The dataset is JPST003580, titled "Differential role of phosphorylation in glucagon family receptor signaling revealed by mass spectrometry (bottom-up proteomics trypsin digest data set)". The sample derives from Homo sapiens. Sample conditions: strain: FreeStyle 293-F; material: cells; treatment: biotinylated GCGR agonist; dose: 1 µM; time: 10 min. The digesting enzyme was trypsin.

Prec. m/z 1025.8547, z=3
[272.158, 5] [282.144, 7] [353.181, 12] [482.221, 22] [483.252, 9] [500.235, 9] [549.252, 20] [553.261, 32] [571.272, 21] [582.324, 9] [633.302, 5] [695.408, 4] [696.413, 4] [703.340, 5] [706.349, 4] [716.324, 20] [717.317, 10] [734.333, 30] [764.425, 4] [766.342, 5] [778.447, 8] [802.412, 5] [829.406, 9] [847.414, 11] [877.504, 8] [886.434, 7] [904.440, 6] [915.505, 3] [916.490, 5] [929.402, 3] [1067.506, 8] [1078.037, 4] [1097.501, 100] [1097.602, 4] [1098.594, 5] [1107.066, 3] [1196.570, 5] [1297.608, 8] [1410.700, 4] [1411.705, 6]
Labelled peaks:
y6: 766.342
y7 +Y: 929.402
y9 +PA: 1097.501
y9^2: 549.252
y10 +V: 1196.570
y11 +T: 1297.608
y12 +I: 1410.700
b10-17: 1067.506
PVTNA internal: 483.252
PVTNAV internal: 582.324
y12 iso1: 1411.705
Interpretation: KETAEAFLGHPVTNAVITVPAYFNDSQR (0.60)